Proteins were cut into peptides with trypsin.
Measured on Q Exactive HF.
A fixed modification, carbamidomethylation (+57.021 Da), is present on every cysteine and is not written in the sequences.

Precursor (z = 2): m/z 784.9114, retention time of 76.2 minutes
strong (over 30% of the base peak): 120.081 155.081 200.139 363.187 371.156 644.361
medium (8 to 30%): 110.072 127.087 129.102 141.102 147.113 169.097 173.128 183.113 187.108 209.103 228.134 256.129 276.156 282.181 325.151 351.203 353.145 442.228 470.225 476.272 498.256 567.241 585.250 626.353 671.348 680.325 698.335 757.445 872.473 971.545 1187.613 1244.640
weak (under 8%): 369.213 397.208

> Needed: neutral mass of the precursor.
1567.808 Da; that is (m/z − 1.00728) times 2.

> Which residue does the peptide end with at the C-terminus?
Lysine, i.e. K.

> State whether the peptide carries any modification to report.
No, none.

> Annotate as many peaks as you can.
147.113  y_1
276.156  y_2
363.187  y_3
476.272  y_4
644.361  y_6
757.445  y_7
872.473  y_8
971.545  y_9
1187.613  y_11
1244.640  y_12
671.348  y_13(2+)
228.134  b_2
129.102  y_1-H2O
626.353  y_6-H2O
680.325  b_7-NH3
200.139  a_2
127.087  int(PG-CO)
141.102  int(PA-CO)
155.081  int(PG)
169.097  int(PA)
256.129  int(PGT)
282.181  int(LPA)
369.213  int(LPGT)
371.156  int(PGTD)
397.208  int(DLPA)
470.225  int(PGTDV)
498.256  int(PALSE)
585.250  int(PGTDVD)

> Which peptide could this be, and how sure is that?
  NLPGTDVDLPALSEK (99%)

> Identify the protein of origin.
Pyruvate kinase 1 (CDC19, P00549), residues 180 to 194.

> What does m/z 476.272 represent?
What appears at m/z 476.272 is y_4, namely the last 4 residues (LSEK), charge 1+.

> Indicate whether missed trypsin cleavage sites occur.
None.